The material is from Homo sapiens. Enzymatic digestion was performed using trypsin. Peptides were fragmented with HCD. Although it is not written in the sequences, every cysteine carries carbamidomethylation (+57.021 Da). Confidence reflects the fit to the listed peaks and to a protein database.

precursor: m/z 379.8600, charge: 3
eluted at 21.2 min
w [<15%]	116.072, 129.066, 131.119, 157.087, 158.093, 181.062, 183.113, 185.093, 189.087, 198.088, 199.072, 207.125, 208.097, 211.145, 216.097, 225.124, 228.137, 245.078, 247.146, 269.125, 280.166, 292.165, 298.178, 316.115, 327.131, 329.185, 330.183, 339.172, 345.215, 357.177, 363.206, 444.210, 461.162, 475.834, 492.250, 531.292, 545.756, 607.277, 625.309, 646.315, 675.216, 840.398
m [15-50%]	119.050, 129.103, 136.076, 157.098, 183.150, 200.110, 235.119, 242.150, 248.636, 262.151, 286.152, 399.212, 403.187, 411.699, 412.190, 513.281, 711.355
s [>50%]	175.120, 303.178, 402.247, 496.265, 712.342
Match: SPLQSQ[+0.9840]PHSR
Confidence: 95%
Formula: C47H76N16O17; Theoretical neutral mass: 1136.5574 Da; Intensity explained: 51%; Cleavages seen: 8 of 9; Taxon: Homo sapiens; Neutral mass: 1136.558 Da
What each peak is:
mz,ion
496.265,y4
175.120,y1
712.342,y6
157.098,a2
183.150,int(PL-CO)
399.212,y3
262.151,y2
412.190,y7-NH3++
248.636,y4++
411.699,y7-H2O++
242.150,int(LQ)
235.119,int(PH)
200.110,y3++
185.093,b2
625.309,y5
211.145,int(PL)
198.088,int(QS-H2O)
280.166,b3-H2O
840.398,y7
216.097,int(QS)
329.185,int(LQS)
298.178,b3
207.125,int(PH-CO)
158.093,y1-NH3